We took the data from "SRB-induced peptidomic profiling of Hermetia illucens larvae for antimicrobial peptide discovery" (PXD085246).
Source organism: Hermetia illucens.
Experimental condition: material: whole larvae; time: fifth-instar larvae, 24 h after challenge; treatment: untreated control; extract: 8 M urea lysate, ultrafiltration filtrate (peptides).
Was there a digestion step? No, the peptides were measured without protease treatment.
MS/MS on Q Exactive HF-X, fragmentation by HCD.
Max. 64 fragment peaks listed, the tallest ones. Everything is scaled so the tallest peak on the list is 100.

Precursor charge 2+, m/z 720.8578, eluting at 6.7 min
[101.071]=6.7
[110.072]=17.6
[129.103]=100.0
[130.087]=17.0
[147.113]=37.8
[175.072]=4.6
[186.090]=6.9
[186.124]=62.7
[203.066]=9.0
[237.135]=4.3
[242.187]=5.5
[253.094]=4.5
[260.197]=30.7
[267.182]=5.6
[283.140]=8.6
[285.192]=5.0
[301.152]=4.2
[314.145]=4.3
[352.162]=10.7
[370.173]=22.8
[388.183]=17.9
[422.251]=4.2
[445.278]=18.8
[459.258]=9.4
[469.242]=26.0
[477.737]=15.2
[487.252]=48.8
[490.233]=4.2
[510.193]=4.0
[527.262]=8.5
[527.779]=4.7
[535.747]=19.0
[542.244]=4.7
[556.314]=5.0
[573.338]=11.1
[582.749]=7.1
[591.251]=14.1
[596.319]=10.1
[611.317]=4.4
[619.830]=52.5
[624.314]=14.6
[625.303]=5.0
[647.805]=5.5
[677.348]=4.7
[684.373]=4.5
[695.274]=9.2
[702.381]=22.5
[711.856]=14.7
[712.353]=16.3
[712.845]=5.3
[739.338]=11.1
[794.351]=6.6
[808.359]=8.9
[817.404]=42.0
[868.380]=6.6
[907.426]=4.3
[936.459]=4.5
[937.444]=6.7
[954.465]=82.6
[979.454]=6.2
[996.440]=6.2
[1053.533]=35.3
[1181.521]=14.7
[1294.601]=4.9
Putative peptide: SDGKVHDEQGQLK - confident
Mods: none
Formula: C59H97N19O23
Matched intensity: 89%
Cleavages seen: 10 of 12
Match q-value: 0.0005
Protein match: Uncharacterized protein (HERILL_LOCUS6160, A0A7R8UMF6)
Residues: 47-59
Protein's organism: Hermetia illucens
Assigned peaks: 129.103 = y1-H2O; 954.465 = y8; 186.124 = internal GK; 619.830 = y11(2+); 487.252 = b5; 817.404 = y7; 147.113 = y1; 1053.533 = y9; 260.197 = y2; 469.242 = b5-H2O; 370.173 = b7(2+); 702.381 = y6; 445.278 = y4; 388.183 = b4; 110.072 = H immonium; 130.087 = y1-NH3; 712.353 = p-H2O(2+) 13C; 477.737 = y8(2+); 1181.521 = b11; 711.856 = p-H2O(2+); 624.314 = b6; 739.338 = b7; 573.338 = y5; 352.162 = internal VHD; 596.319 = a6; 459.258 = a5; 203.066 = b2; 582.749 = b11-NH3(2+); 186.090 = internal QG; 101.071 = Q immonium; 937.444 = y8-NH3; 868.380 = b8; 996.440 = b9; 242.187 = y2-H2O; 647.805 = b12(2+); 285.192 = internal GKV; 556.314 = y5-NH3; 1294.601 = b12; 677.348 = y12(2+); 175.072 = a2; 684.373 = y6-H2O; 253.094 = internal HD; 936.459 = y8-H2O; 611.317 = y11-NH3(2+); 314.145 = internal QGQ; 237.135 = internal VH; 301.152 = internal DGK; 422.251 = internal GKVH; 510.193 = internal HDEQ